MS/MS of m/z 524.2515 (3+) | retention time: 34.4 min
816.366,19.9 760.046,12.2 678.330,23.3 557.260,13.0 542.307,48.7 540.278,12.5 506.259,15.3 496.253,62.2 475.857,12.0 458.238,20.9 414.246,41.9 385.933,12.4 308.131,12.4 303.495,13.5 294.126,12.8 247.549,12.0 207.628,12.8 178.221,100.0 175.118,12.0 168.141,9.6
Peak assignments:
* 175.12 = y1+
* 207.63 = y4++
* 414.25 = y4+
* 458.24 = b3+
* 540.28 = int K(+114.04)PEA
* 542.31 = y6+
* 557.26 = y12++
* 678.33 = y13++
* 816.37 = y9+
Top hit: SQK(+114.04)PEAGGC(+57.02)GAPAAR (90%)
Molecular formula: C62H103N23O23S
Error: +0.6 ppm
Share of listed intensity explained: 43%
Cleavages seen: 6 of 14
From protein: TBC1 domain family member 4 (TBC1D4, O60343)
Position in protein: 66-80
Protein's organism: Homo sapiens
Observed mass: 1569.733 Da
Order taken from the database: S1-Q2, P4-A6, G7-C9, G10-A11, P12-A14

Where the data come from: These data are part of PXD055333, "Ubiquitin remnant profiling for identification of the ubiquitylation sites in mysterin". organism=Homo sapiens. Recorded for this sample: strain: HEK293T; material: cells; genotype: mysterin RING finger mutant (H4014N) overexpression; extract: K-ε-GG ubiquitin remnant peptide enrichment. enzyme=trypsin. The instrument was Orbitrap Fusion Lumos, and the fragmentation method was HCD.